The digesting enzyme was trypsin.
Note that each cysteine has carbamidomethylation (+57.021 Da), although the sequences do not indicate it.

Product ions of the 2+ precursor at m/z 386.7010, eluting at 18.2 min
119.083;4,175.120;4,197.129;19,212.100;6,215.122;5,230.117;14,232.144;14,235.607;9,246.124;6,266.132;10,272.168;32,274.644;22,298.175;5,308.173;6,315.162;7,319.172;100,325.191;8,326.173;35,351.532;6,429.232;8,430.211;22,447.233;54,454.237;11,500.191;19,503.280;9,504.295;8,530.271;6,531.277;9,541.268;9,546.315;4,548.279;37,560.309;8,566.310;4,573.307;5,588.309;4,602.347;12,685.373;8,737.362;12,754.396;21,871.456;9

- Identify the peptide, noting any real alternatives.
  1. [-17.0265]-QITQSGR	99%

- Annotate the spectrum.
  175.120 = y1, 232.144 = y2, 319.172 = y3, 447.233 = y4, 548.279 = y5, 274.644 = y5(2+), 326.173 = b3, 454.237 = b4, 541.268 = b5, 430.211 = y4-17, 530.271 = y5-18, 266.132 = y5-17(2+), 197.129 = a2, 298.175 = a3, 230.117 = internal TQ

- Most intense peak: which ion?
  m/z 319.172 is due to y3, that is, the last 3 residues (SGR), charge 1+.

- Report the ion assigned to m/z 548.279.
  The peak at m/z 548.279 belongs to y5, i.e. the last 5 residues (TQSGR), charge 1+.

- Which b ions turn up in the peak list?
  b3, b4 and b5.